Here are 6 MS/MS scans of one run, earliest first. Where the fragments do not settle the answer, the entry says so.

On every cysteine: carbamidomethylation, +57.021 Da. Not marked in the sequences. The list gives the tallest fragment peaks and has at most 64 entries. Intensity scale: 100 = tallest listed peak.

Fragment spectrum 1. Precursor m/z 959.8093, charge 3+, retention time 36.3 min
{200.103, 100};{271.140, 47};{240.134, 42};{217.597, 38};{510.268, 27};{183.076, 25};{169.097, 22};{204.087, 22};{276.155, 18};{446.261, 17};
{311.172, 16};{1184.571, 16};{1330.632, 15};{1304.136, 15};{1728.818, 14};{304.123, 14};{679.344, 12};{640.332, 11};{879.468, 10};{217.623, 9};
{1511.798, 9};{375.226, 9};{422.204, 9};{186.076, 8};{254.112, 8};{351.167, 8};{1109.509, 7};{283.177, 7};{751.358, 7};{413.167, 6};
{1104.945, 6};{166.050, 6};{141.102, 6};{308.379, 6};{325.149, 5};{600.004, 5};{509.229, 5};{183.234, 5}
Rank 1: AQAPAAPADEVKPAETPAAN[Deamidated]SDQTVAVKE
Certainty: 70%
Close rivals: AQAPAAPADEVKPAETPAANSDQ[Deamidated]TVAVKE (10%)
Same sequence; the site is what is uncertain.
Peak labels, assuming the first:
276.155	y2
375.226	y3
446.261	y4
1330.632	y13
1728.818	y17
1184.571	y23++
1304.136	y26++
200.103	b2
271.140	b3
510.268	b6
183.076	b2-NH3
254.112	b3-NH3
351.167	b4-NH3
422.204	b5-NH3
141.102	AP-CO internal
169.097	AP internal
240.134	APA internal
311.172	APAA internal
413.167	PADE internal
640.332	PADEVK internal

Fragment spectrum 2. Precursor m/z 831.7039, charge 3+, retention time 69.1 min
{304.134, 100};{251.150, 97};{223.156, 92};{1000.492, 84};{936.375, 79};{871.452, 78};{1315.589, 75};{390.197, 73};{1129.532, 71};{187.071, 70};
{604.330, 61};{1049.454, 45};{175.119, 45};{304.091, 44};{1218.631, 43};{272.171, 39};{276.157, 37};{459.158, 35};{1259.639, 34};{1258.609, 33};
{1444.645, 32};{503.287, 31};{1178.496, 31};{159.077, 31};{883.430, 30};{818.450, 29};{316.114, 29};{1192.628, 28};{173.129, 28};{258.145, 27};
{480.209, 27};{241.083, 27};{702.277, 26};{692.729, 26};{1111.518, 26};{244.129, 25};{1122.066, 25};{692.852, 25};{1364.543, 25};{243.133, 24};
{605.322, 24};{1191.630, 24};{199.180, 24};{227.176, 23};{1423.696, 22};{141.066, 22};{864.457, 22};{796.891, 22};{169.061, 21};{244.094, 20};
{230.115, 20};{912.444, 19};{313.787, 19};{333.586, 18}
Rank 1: KDPMDDSFLEGEEEN[Ammonia-loss]GLTLNEK
Certainty: 70%
Close rivals: none found
Peak labels:
276.157	y2
390.197	y3
503.287	y4
604.330	y5
871.452	y8
1000.492	y9
1129.532	y10
1315.589	y12
1444.645	y13
244.129	b2
702.277	b6
936.375	b8
1049.454	b9
1178.496	b10
1364.543	b12
258.145	y2-H2O
1111.518	y10-H2O
316.114	EGE internal

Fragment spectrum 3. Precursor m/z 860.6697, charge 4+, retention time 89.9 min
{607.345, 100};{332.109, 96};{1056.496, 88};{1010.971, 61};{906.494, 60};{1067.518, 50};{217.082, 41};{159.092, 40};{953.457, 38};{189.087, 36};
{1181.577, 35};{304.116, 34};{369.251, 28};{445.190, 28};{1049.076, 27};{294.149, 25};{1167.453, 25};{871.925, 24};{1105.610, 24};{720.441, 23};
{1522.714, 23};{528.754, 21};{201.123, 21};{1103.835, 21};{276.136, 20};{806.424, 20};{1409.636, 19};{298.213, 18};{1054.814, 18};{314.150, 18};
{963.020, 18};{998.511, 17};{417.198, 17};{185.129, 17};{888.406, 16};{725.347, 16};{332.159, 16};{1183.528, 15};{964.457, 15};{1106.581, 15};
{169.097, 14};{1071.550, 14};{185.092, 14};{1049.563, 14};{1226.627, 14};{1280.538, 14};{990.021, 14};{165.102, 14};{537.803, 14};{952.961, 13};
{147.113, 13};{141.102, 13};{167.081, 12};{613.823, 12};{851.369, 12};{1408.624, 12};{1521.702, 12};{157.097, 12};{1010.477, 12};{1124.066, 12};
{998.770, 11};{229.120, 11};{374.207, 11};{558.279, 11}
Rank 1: ESGSSWHGGQDGLYEYLRPSGTPAWIPYLSK via the M+1 peak
Certainty: 60%
Close rivals: none found
Peak labels:
147.113	y1
607.345	y5
537.803	y9++
217.082	b2
1167.453	b12-H2O
1280.538	b13-H2O
189.087	a2
374.207	IPY internal
159.092	imm(W)

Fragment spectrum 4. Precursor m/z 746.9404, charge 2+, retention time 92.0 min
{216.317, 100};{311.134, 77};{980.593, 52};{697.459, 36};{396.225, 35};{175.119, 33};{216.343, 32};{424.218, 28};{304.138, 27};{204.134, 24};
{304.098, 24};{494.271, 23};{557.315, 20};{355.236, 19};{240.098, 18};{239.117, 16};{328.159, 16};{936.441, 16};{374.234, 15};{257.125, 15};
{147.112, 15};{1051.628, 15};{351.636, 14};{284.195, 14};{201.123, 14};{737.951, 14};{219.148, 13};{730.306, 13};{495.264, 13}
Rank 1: QQALAPWPIIGLGK via the M+1 peak
Certainty: 99%
Close rivals: none found
Modified residues: none; Chemical formula: C71H114N18O17; Backbone bonds with an ion: 7 of 13; Protein: Transmembrane protein 245 (TMEM245, E1BD52)
Peak labels:
147.112	y1
204.134	y2
697.459	y7
980.593	y9
1051.628	y10
257.125	b2
328.159	b3
239.117	b2-H2O
240.098	b2-NH3
311.134	b3-NH3
424.218	b4-NH3
494.271	b5-H2O
284.195	IIG internal

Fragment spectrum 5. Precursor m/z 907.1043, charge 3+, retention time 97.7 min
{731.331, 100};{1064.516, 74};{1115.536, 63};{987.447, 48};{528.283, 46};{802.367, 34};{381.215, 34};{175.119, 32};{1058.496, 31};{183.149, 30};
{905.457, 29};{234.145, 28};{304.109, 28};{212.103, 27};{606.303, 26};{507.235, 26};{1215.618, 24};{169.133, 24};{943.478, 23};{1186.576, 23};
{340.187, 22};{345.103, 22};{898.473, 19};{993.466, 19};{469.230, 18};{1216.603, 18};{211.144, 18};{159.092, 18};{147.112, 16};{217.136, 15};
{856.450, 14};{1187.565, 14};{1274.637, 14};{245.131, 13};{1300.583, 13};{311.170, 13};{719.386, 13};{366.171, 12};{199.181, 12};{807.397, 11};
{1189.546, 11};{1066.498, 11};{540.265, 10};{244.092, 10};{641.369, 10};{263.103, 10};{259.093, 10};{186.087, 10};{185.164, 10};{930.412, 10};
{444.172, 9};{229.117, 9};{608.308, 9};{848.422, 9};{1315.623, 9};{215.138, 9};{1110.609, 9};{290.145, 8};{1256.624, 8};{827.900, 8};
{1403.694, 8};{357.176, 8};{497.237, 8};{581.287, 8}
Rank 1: DNDVLLHWAPIEEAGDSSQIFFSK via the M+1 peak
Certainty: 99%
Close rivals: none found
Modified residues: none; Chemical formula: C123H180N30O40; Backbone bonds with an ion: 18 of 23; Protein: TBC1 domain family member 17 (TBC1D17, F1N196)
Peak labels:
147.112	y1
234.145	y2
381.215	y3
528.283	y4
641.369	y5
856.450	y7
943.478	y8
1058.496	y9
1115.536	y10
1186.576	y11
1315.623	y12
827.900	y15++
345.103	b3
444.172	b4
807.397	b7
993.466	b8
497.237	b8++
1064.516	b9
581.287	b10++
1274.637	b11
1403.694	b12
1256.624	b11-H2O
244.092	AGD internal
340.187	PIE internal
469.230	PIEE internal
540.265	PIEEA internal
159.092	imm(W)

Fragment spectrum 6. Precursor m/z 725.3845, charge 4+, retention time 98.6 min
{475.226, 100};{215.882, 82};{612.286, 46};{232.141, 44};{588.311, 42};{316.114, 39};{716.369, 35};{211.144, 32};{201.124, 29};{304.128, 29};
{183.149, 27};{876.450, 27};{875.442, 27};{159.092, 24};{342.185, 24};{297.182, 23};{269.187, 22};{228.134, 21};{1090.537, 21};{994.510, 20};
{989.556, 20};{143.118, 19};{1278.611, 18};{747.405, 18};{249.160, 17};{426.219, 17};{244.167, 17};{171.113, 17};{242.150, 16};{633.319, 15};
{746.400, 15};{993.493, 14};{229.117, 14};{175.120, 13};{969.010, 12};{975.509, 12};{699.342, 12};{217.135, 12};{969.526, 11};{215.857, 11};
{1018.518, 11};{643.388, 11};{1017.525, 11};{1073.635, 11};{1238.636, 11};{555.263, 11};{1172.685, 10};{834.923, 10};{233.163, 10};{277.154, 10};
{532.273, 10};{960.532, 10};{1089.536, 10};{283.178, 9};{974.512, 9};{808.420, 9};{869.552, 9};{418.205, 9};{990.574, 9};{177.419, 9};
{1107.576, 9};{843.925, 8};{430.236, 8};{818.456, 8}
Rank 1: SQPHDNIIISPHGIASVLGMLQLGADGR via the M+2 peak
Certainty: 90%
Close rivals: none found
Modified residues: none; Chemical formula: C125H206N38O39S; Backbone bonds with an ion: 8 of 27; Protein: Glia-derived nexin (SERPINE2, A0AAA9S3N0)
Peak labels:
175.120	y1
232.141	y2
418.205	y4
475.226	y5
588.311	y6
716.369	y7
1017.525	y10
969.010	b19++
699.342	y7-NH3
875.442	b17-NH3++
242.150	GIA internal

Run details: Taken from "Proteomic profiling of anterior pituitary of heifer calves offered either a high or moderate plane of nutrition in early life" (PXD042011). The sample under study is from Bos taurus. Frozen pituitary tissue was bead-homogenised and the protein extracted, then digested with the PreOmics iST kit. Label-free LC-MS/MS used an M-Class UPLC coupled to a Q Exactive HF-X in random order. Proteins were quantified with MaxQuant. The sample: material: anterior pituitary; time: 21 weeks of age. Digested with trypsin. For these spectra the fragmentation method was HCD.